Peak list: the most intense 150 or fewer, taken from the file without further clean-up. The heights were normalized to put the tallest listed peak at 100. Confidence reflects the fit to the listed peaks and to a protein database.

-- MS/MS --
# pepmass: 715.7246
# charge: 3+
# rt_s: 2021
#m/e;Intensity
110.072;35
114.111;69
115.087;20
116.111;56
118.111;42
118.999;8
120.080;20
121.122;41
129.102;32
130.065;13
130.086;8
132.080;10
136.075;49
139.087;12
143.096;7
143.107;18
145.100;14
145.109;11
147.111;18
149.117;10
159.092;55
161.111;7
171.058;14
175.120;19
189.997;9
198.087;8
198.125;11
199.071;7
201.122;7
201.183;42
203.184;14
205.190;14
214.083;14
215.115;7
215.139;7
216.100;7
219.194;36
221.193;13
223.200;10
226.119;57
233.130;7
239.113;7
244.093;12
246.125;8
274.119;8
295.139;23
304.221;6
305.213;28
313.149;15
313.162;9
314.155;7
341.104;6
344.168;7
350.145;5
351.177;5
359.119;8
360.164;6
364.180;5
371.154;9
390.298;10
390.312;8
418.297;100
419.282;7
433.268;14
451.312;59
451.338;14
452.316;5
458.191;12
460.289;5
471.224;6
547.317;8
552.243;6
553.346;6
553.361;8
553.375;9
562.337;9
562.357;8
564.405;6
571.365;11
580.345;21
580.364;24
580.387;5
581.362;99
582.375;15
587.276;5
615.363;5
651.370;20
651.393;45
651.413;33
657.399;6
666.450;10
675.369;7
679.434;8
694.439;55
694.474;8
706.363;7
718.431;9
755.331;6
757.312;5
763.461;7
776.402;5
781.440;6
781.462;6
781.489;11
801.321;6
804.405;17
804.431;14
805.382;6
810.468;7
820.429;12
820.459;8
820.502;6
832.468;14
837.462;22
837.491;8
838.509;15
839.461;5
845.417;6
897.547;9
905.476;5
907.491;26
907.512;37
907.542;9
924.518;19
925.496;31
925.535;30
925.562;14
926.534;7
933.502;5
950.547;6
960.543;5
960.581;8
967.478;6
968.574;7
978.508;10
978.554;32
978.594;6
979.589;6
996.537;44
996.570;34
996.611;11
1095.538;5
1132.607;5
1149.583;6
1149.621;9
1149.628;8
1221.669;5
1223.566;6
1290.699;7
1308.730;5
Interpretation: (+304.21)-IYISGSAPQSWAEK(+304.21) (prob. 90%)
Mods: an iTRAQ 8-plex tag on the N-terminus and an iTRAQ 8-plex tag on K14; Chemical formula: C84[13C]14H153N23[15N]2O28; Calculated monoisotopic mass: 2144.1727 Da; Precursor error: -9.7 ppm; Matched intensity: 49%; Bond coverage: 12 of 13; Source protein: SMB domain-containing protein (VTN, A0ABI8A335); Protein positions: 345-358; Species: Felis catus; Neutral mass: 2144.152 Da
Peak assignments: 114.111 reporter; 116.111 reporter; 118.111 reporter; 121.122 reporter; 136.075 immonium Y; 159.092 immonium W; 198.087 int(QS-H2O); 198.125 int(PQ-CO); 201.122 int(IS); 216.100 int(QS); 226.119 int(PQ); 246.125 int(SW-CO); 274.119 int(SW); 305.213 tag ion; 390.298 a1; 418.297 b1; 451.312 y1; 452.316 y1 iso1; 553.361 a2; 562.357 y2-H2O; 580.364 y2; 581.362 b2; 651.393 y3; 666.450 a3; 694.439 b3; 763.461 b4-H2O; 781.489 b4; 820.459 y4-NH3; 820.502 b5-H2O; 837.491 y4; 838.509 b5; 907.491 y5-NH3; 907.512 b6-H2O; 924.518 y5; 925.535 b6; 926.534 b6 iso1; 968.574 a7; 978.554 b7-H2O; 996.570 b7; 1132.607 y7-NH3; 1149.621 y7; 1221.669 b9; 1290.699 b10-H2O; 1308.730 b10

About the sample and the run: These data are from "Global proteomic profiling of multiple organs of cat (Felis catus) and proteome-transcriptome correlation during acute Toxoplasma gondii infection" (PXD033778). Sample origin: Felis catus. The sample: time: 7 days post-infection. Digestion was done with trypsin. The experiment used TripleTOF 5600 as its mass spectrometer.